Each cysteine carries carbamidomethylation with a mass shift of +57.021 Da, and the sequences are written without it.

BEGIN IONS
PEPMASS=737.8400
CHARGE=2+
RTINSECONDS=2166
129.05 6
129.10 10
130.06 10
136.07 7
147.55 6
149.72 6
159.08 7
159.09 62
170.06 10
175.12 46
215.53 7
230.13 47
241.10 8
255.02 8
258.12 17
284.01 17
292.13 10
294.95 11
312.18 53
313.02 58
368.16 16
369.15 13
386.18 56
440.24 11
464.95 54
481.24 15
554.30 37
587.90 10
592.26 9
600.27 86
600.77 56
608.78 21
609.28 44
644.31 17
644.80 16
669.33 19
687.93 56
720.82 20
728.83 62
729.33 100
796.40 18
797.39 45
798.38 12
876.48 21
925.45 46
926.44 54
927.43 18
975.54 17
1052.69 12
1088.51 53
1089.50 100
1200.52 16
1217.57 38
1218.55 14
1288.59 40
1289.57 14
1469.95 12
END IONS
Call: WAQYEQDLQ[+0.9840]HR 0.99
PTMs: deamidation on Q9; Chemical formula: C65H91N19O21; Calculated monoisotopic mass: 1473.6637 Da; Measured neutral mass: 1473.665 Da
Peak assignments: 136.07: Y immonium, 159.09: W immonium, 175.12: y1, 230.13: a2, 258.12: b2, 292.13: internal-QY, 312.18: y2, 369.15: b3-NH3, 386.18: b3, 554.30: y4, 600.27: y9-H2O^2, 600.77: y9-NH3^2, 609.28: y9^2, 644.80: y10^2, 669.33: y5, 728.83: prec-H2O^2, 729.33: prec-NH3^2, 797.39: y6, 926.44: y7, 1089.50: y8, 1200.52: y9-NH3, 1217.57: y9, 1288.59: y10

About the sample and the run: The sample derives from Homo sapiens. Digestion of the proteins employed trypsin. Ions fragmented via HCD.